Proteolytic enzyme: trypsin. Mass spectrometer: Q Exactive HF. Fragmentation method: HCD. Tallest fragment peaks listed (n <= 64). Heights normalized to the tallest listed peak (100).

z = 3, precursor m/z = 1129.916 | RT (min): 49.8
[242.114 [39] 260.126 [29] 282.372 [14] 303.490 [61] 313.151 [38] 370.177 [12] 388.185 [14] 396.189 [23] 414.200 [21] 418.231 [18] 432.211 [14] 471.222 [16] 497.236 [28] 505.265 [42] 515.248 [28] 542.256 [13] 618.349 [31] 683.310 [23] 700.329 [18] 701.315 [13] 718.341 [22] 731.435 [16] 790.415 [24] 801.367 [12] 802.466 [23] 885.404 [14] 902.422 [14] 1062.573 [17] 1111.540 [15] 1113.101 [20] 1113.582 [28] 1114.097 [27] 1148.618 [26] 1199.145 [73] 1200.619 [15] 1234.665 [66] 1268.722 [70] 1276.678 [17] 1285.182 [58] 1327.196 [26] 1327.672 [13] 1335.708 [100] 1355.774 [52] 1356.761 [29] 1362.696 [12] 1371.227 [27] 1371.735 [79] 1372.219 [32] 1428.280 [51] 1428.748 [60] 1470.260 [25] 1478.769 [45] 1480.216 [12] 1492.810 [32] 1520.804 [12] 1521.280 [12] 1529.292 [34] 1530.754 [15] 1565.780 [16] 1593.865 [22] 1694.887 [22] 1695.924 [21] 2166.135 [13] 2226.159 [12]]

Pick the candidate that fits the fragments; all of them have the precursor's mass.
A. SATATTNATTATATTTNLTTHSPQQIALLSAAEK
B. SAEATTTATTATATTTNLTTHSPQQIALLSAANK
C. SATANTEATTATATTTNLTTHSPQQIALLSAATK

A.

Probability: 0.99
Identified fragments: 418.231 (y4); 505.265 (y5); 618.349 (y6); 731.435 (y7); 802.466 (y8); 1268.722 (y12); 1355.774 (y13); 1492.810 (y14); 1593.865 (y15); 1062.573 (y20(2+)); 1113.101 (y21(2+)); 1148.618 (y22(2+)); 1199.145 (y23(2+)); 1234.665 (y24(2+)); 1285.182 (y25(2+)); 1335.708 (y26(2+)); 1371.227 (y27(2+)); 1478.769 (y29(2+)); 1529.292 (y30(2+)); 260.126 (b3); 432.211 (b5); 718.341 (b8); 1521.280 (b31(2+)); 1276.678 (y25-NH3(2+)); 1327.196 (y26-NH3(2+)); 1470.260 (y29-NH3(2+)); 242.114 (b3-H2O); 313.151 (b4-H2O); 414.200 (b5-H2O); 515.248 (b6-H2O); 700.329 (b8-H2O); 701.315 (b8-NH3); 902.422 (b10-H2O); 388.185 (int. ATTN); 1371.735 (y27(2+) 13C)